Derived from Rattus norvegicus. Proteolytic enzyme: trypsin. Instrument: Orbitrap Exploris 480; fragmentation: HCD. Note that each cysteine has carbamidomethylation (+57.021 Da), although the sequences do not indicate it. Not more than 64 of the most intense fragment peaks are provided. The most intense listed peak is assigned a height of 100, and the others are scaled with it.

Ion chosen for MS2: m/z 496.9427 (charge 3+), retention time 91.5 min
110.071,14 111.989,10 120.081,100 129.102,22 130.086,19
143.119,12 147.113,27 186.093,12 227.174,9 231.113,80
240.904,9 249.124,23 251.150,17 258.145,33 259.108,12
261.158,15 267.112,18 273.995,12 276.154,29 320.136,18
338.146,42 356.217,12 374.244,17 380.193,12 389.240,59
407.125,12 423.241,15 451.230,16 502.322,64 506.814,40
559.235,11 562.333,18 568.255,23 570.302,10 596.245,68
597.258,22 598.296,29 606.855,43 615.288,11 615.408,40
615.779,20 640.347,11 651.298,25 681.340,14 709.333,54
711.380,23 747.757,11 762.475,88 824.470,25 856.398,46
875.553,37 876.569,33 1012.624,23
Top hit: EFAEHIFLLLEK
Assignment confidence: very strong
PTMs: none; Mass error: +2.6 ppm; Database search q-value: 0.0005; Source protein: N-acylneuraminate cytidylyltransferase (Cmas, P69060); Precursor neutral mass: 1487.806 Da; Order taken from the database: E1-F2, A3-E4
Matched peaks: 110.07 -> imm H, 120.08 -> imm F, 129.10 -> y1-H2O, 130.09 -> y1-NH3, 147.11 -> y1, 227.17 -> int LL, 249.12 -> a2, 251.15 -> int HI, 258.15 -> y2-H2O, 259.11 -> b2-H2O, 261.16 -> int IF, 276.15 -> y2, 320.14 -> int AEH-H2O, 338.15 -> int AEH, 356.22 -> int LLE, 374.24 -> int IFL, 380.19 -> int EHI, 389.24 -> y3, 451.23 -> int AEHI, 502.32 -> y4, 506.81 -> y8^2, 562.33 -> y9-H2O^2, 596.25 -> b5-H2O, 606.86 -> y10^2, 615.41 -> y5, 709.33 -> b6-H2O, 762.48 -> y6, 856.40 -> b7-H2O, 875.55 -> y7, 1012.62 -> y8